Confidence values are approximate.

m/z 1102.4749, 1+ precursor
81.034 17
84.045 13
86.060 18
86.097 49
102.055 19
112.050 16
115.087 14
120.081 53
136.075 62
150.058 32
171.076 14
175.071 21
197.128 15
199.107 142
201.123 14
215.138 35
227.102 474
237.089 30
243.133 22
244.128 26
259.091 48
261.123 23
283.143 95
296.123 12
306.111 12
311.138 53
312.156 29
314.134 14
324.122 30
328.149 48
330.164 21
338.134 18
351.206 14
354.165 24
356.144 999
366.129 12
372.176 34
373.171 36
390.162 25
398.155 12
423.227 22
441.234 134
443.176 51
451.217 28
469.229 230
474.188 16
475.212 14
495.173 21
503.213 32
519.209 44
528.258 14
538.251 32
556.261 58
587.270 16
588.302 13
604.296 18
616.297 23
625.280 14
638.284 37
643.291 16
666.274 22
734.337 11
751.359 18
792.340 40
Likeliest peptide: FYPEEISSM 90%
Formula: C50H71N9O17S
Calculated mass: 1101.4689 Da
Share of listed intensity explained: 15%
Cleavages seen: 5 of 8
Observed mass: 1101.468 Da
Matched peaks: 150.058 -> y(1), 237.089 -> y(2), 324.122 -> y(3), 792.340 -> y(7), 311.138 -> b(2), 666.274 -> b(5), 306.111 -> y(3)-H2O, 283.143 -> a(2), 638.284 -> a(5), 84.045 -> imm(E-H2O), 86.097 -> imm(L/I), 102.055 -> imm(E), 120.081 -> imm(F), 136.075 -> imm(Y)

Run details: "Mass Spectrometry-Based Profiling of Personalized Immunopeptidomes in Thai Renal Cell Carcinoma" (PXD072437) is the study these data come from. The analysed material came from Homo sapiens. Sample details: material: kidney tumour tissue; clinical group: renal cell carcinoma; extract: HLA class I immunopeptides (W6/32 immunoprecipitation); fraction: 4. The peptides under study were measured in the absence of a protease digestion step. The spectra were recorded on Q Exactive HF.